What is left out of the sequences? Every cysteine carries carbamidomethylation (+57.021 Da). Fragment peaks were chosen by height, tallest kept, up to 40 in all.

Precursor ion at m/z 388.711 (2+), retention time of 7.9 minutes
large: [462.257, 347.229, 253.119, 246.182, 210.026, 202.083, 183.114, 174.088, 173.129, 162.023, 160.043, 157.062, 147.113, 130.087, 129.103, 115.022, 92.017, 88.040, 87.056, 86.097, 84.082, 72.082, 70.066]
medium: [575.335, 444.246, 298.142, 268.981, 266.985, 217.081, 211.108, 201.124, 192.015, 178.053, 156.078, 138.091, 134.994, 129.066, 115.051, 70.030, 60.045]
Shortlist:
1) NSIDTVK - firm, 99%
Mods: none; Matched intensity: 64%; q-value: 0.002; Termini: one end was not made by the enzyme; Residues the ladder does not order: N1-S2
Annotation: immonium S 60.045; immonium V 72.082; immonium K-17 84.082; immonium L/I 86.097; a(1) 87.056; immonium D 88.040; y(1)-18 129.103; y(1)-17 130.087; y(1) 147.113; internal SI-28 173.129; a(2) 174.088; internal SI-18 183.114; internal SI 201.124; b(2) 202.083; internal DT 217.081; y(2) 246.182; b(3)-17 298.142; y(3) 347.229; y(4)-18 444.246; y(4) 462.257

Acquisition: For digestion, trypsin was used. Peptides were fragmented with HCD and the spectra were recorded on Q Exactive HF.